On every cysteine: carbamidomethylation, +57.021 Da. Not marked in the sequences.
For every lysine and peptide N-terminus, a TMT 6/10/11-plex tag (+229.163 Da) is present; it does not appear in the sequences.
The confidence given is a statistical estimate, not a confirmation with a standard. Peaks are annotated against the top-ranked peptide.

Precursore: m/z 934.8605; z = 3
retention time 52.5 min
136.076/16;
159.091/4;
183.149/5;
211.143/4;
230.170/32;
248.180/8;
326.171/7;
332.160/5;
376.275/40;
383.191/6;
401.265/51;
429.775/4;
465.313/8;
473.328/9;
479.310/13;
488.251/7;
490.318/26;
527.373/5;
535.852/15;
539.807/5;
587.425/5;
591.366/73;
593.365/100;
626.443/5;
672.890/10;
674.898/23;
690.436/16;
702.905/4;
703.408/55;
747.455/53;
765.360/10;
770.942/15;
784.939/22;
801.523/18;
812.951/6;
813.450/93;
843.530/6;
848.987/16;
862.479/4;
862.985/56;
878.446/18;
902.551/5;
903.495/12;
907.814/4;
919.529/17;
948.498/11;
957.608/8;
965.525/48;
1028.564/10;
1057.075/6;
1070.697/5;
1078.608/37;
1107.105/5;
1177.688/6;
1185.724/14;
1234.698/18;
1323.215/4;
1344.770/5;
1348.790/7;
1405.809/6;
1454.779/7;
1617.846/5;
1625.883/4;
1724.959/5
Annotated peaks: 136.076 is Y immonium | 159.091 is W immonium | 230.170 is whole tag | 332.160 is int(IW[+31.9898]) | 376.275 is y1 | 401.265 is b3^2 | 429.775 is b4^2 | 479.310 is b5^2 | 488.251 is int(GVIW[+31.9898]) | 490.318 is y2 | 535.852 is b6^2 | 539.807 is y7^2 | 587.425 is b1 | 591.366 is y3 | 593.365 is b7^2 | 674.898 is b8^2 | 690.436 is y4 | 703.408 is b9^2 | 747.455 is y5 | 784.939 is b10^2 | 801.523 is b3 | 813.450 is b11^2 | 862.985 is b12^2 | 919.529 is b13^2 | 948.498 is y6-NH3 | 957.608 is b5 | 965.525 is y6 | 1028.564 is b14^2 | 1057.075 is b15^2 | 1070.697 is b6 | 1078.608 is y7 | 1177.688 is y8 | 1185.724 is b7 | 1234.698 is y9 | 1348.790 is b8 | 1405.809 is b9 | 1454.779 is y11 | 1617.846 is y12 | 1625.883 is b11 | 1724.959 is b12
Proposed sequence: KVDGVLDYGYGVIW[+31.9898]GVTNK - fairly high
Intensity explained: 84%
Residues whose order the peaks leave open: V2-D3

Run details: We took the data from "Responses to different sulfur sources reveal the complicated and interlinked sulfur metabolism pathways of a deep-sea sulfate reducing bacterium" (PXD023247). Derived from Oceanidesulfovibrio marinus. Recorded for this sample: run type: fraction series; strain: CS1; material: cells. The protease used was trypsin. Spectra from Q Exactive Plus, fragmentation method HCD.